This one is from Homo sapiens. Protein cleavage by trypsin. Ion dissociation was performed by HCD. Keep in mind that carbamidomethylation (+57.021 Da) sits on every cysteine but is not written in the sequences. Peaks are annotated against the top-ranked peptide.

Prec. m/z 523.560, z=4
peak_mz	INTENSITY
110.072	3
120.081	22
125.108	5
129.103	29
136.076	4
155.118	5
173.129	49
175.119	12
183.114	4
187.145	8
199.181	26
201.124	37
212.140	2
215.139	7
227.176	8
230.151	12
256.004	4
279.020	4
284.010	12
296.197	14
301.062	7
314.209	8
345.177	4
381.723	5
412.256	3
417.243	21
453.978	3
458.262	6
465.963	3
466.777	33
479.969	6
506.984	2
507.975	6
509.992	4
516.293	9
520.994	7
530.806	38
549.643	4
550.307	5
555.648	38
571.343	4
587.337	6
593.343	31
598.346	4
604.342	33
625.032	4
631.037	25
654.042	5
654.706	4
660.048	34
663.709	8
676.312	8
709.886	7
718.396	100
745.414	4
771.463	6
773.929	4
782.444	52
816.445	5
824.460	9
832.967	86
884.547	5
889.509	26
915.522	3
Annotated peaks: y1 at 175.119 | y6^2 at 381.723 | y7^2 at 417.243 | y8^2 at 466.777 | y9^2 at 530.806 | y10^2 at 604.342 | y12^2 at 718.396 | y13^2 at 782.444 | y14^2 at 832.967 | y14^3 at 555.648 | y15^2 at 889.509 | y15^3 at 593.343 | y16^3 at 631.037 | y17^3 at 660.048 | b2 at 201.124 | b3 at 314.209 | b7 at 771.463 | b8 at 884.547 | y5-NH3 at 598.346 | y6-NH3 at 745.414 | y7-NH3 at 816.445 | y8-NH3 at 915.522 | y8-NH3^2 at 458.262 | y12-NH3^2 at 709.886 | y13-NH3^2 at 773.929 | y14-NH3^2 at 824.460 | b2-H2O at 183.114 | b3-H2O at 296.197 | a2 at 173.129 | int IT-CO at 187.145 | int II-CO at 199.181 | int TK-H2O at 212.140 | int IT at 215.139 | int II at 227.176 | int TK at 230.151 | int TKD at 345.177 | Imm-F at 120.081
Proposed peptide: LSIITKDLFQVAFNRVAR
Confidence: 0.99
Alternative assignments: n/a
Mods: none; Backbone bonds with an ion: 13 of 17; Source protein: Cytoplasmic dynein 1 heavy chain 1 (DYNC1H1, Q14204); Position in protein: 3856-3873; Protein's organism: Homo sapiens; Measured neutral mass: 2090.211 Da; Order taken from the database: F13-A17